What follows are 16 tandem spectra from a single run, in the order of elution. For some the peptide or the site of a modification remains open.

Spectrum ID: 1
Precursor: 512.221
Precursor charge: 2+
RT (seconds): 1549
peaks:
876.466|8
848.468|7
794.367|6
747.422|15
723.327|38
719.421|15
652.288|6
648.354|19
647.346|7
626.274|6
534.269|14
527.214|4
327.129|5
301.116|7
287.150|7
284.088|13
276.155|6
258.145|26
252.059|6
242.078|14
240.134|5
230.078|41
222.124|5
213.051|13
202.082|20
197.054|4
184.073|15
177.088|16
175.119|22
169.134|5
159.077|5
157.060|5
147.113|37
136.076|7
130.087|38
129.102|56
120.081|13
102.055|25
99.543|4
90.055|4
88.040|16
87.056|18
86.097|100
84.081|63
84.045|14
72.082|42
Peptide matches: unknown

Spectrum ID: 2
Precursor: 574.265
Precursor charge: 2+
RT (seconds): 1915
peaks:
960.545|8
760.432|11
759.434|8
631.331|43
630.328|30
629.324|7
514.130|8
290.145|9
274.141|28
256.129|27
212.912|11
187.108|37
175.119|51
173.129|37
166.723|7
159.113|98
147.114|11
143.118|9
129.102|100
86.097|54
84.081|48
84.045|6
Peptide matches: unidentified

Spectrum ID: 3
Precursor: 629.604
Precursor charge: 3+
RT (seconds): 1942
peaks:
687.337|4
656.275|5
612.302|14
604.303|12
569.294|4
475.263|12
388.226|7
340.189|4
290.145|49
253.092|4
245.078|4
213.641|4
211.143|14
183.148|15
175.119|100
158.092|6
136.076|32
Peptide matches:
* AGHDFGATYSEM(+15.99)ESAAAR - 90%
Peak labels: 175.119 is y1 | 136.076 is imm. Y | 475.263 is y5 | 604.303 is y6 | 388.226 is y4 | 158.092 is y1-17 | 656.275 is b7 | 687.337 is y7-64 | 253.092 is int HD

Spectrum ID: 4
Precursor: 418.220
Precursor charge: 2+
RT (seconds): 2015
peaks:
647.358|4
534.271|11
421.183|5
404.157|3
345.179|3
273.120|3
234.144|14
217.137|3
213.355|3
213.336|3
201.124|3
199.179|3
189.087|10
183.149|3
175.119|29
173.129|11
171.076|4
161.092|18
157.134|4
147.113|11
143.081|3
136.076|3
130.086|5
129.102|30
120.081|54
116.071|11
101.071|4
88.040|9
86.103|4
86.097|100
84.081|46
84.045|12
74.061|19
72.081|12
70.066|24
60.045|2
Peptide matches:
* TSIIMDR - 75%
Peak labels: 86.097 is imm. L/I | 175.119 is y1 | 74.061 is a1 | 161.092 is a2 | 173.129 is int SI-28 | 534.271 is y4 | 189.087 is b2 | 88.040 is imm. D | 421.183 is y3 | 647.358 is y5 | 171.076 is b2-18 | 201.124 is int SI | 404.157 is y3-17 | 273.120 is y2-17 | 60.045 is imm. S

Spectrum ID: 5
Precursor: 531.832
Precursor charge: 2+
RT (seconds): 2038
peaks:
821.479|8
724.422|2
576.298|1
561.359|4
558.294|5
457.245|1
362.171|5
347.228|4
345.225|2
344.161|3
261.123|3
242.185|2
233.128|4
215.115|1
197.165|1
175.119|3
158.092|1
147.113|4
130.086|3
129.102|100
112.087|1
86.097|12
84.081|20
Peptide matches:
* IKPYTLTVK - 99%
Peak labels: 129.102 is y1-18 | 84.081 is imm. K-17 | 86.097 is imm. L/I | 821.479 is y7 | 147.113 is y1 | 561.359 is y5 | 347.228 is y3 | 130.086 is y1-17 | 242.185 is b2 | 724.422 is y6

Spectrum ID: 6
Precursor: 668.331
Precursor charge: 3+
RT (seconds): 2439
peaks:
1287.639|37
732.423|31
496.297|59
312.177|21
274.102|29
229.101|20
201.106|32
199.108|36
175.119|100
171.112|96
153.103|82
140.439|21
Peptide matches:
* TPMTDGLPSEQNHVALHR - 90%
Peak labels: 175.119 is y1 | 171.112 is a2 | 496.297 is y4 | 1287.639 is y11 | 199.108 is b2 | 201.106 is int PM-28 | 732.423 is y6 | 274.102 is int TDG | 312.177 is y2 | 229.101 is int PM

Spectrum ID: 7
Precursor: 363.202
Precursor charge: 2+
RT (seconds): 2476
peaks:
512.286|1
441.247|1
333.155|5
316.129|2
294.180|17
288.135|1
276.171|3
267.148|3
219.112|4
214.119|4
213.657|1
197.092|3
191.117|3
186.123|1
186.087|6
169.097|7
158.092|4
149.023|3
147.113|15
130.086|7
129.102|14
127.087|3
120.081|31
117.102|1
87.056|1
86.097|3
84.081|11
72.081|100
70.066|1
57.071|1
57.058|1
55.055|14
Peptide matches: not identified

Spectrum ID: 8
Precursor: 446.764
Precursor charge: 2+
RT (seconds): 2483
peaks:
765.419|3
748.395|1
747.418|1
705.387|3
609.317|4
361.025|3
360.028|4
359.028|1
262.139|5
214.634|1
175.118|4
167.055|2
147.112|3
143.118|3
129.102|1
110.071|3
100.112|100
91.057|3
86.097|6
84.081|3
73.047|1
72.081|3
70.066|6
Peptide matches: no peptide assigned

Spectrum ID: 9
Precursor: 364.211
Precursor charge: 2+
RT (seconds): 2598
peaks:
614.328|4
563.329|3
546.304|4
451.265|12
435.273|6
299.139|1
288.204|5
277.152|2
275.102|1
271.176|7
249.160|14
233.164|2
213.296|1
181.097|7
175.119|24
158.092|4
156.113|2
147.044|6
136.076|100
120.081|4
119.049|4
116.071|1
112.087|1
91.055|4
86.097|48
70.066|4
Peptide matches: none found

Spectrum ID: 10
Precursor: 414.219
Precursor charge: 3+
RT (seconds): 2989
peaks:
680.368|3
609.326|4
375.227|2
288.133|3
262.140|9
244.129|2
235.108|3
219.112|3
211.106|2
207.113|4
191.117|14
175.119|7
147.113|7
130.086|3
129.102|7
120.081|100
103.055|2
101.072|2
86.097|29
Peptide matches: no confident match

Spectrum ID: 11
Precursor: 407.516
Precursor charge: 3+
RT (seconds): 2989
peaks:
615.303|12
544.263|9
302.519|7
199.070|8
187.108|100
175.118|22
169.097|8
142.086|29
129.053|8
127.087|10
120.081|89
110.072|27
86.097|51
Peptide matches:
* DVEDFATHMR - 80%
Peak labels: 187.108 is a2 | 120.081 is imm. F | 110.072 is imm. H | 175.118 is y1 | 615.303 is y5 | 544.263 is y4

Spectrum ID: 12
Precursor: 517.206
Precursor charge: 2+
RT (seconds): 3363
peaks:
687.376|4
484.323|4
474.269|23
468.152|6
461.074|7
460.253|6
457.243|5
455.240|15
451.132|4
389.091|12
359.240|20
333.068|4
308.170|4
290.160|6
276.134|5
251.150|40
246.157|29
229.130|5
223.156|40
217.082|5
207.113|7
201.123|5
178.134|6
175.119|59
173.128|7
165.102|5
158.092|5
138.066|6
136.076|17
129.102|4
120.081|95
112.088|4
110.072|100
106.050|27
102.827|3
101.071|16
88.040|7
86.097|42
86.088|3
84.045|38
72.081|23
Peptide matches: unassigned

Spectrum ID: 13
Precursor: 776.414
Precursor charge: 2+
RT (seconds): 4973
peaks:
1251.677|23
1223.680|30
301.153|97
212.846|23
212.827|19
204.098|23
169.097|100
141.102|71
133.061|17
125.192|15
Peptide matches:
* YRFVIDTATLAPAN - 60%
Peak labels: 301.153 is y3 | 1223.680 is a11 | 1251.677 is b11 | 204.098 is y2 | 133.061 is y1

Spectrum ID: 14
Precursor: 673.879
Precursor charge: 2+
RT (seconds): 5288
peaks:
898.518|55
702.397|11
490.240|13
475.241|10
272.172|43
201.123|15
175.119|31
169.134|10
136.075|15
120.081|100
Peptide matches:
* ISFTPVIVPMSR - 80%
Peak labels: 120.081 is imm. F | 898.518 is y8 | 175.119 is y1 | 201.123 is b2 | 490.240 is y4 | 702.397 is y6

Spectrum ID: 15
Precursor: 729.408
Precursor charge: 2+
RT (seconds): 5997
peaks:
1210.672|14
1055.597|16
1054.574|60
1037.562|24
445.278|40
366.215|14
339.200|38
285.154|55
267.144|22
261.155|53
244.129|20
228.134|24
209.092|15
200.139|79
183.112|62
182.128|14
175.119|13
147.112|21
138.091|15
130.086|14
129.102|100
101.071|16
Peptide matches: no peptide assigned

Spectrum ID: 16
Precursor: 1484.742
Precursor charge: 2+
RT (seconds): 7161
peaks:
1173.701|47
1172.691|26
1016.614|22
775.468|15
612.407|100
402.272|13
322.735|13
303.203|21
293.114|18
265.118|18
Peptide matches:
* EYISPTDQGFQDAMNVGVLAGYPIVGVK - 90%
Peak labels: 612.407 is y6 | 1172.691 is y12 | 1016.614 is y10 | 303.203 is y3 | 293.114 is b2 | 265.118 is a2 | 775.468 is y7 | 402.272 is y4

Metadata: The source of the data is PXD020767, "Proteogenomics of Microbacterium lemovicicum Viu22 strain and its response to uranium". The sample was sourced from Microbacterium sp. LEw-1055. Sample conditions: strain: Viu22. Digestion enzyme: trypsin. Mass spectrometer used: Q Exactive HF.